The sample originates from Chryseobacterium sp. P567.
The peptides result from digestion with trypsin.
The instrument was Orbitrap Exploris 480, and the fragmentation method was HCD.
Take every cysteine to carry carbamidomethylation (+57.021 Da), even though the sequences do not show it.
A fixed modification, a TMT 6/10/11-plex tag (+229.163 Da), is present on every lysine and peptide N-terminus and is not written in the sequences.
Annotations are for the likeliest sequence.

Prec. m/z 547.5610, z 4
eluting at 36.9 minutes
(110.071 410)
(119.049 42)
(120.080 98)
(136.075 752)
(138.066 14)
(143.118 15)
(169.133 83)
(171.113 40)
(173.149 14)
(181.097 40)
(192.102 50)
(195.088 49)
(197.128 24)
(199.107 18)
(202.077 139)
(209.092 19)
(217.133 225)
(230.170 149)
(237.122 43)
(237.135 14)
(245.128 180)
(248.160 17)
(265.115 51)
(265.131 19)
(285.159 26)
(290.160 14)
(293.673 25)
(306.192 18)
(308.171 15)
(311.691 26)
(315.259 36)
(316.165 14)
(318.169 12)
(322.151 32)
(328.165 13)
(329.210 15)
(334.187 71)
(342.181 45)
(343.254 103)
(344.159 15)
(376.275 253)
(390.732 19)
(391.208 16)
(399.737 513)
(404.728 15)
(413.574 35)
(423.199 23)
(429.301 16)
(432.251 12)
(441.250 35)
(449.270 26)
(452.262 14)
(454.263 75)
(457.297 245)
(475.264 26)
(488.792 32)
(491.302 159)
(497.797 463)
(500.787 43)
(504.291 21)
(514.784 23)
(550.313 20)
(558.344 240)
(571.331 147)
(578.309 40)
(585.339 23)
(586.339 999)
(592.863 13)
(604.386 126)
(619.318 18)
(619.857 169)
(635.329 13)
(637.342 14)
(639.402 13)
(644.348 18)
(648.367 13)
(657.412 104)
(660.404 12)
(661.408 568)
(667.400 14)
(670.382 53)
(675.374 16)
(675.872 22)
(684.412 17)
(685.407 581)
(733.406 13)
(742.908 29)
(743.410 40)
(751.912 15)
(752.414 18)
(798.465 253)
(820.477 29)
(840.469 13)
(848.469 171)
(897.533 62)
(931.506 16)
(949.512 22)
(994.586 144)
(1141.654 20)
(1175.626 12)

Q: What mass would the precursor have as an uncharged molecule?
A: With 1.00728 as the proton mass, (m/z − 1.00728) × 4 = 2186.215 Da.

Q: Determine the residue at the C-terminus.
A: K, that is, lysine.

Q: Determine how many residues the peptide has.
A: 15 residues long.

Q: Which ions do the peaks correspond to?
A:
376.275	y1 +K
491.302	y2 +D
604.386	y3 +L
661.408	y4 +G
798.465	y5 +H
399.737	y5++
897.533	y6 +V
449.270	y6++
994.586	y7 +P
497.797	y7++
1141.654	y8 +F
571.331	y8++
619.857	y9++ +P
413.574	y9+++
670.382	y10++ +T
751.912	y11++ +Y
343.254	b1 +I
457.297	b2 +N
586.339	b3 +E
685.407	b4 +V
848.469	b5 +Y
949.512	b6 +T
390.732	y5-H2O++
488.792	y7-H2O++
742.908	y11-H2O++
667.400	b4-H2O
931.506	b6-H2O
1175.626	b8-H2O
315.259	a1
429.301	a2
558.344	a3
657.412	a4
820.477	a5
143.118	internal GL-CO
169.133	internal PV-CO
171.113	internal GL
181.097	internal TP-H2O
195.088	internal HG
197.128	internal PV
199.107	internal TP
217.133	internal PF-CO
237.135	internal VH
245.128	internal PF
308.171	internal HGL
334.187	internal PVH
342.181	internal PFP
391.208	internal PVHG
423.199	internal HGLD
441.250	internal PFPV
504.291	internal PVHGL
578.309	internal PFPVH
619.318	internal PVHGLD
635.329	internal PFPVHG
110.071	H immonium
120.080	F immonium
136.075	Y immonium
230.170	intact tag
743.410	y11-H2O++ 13C
752.414	y11++ 13C

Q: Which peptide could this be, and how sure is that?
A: INEVYTPFPVHGLDK
Match confidence: 99%

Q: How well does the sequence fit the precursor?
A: The m/z should be 547.5608 in theory, so the error is +0.3 ppm.

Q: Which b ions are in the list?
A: b1, b2, b3, b4, b5 and b6.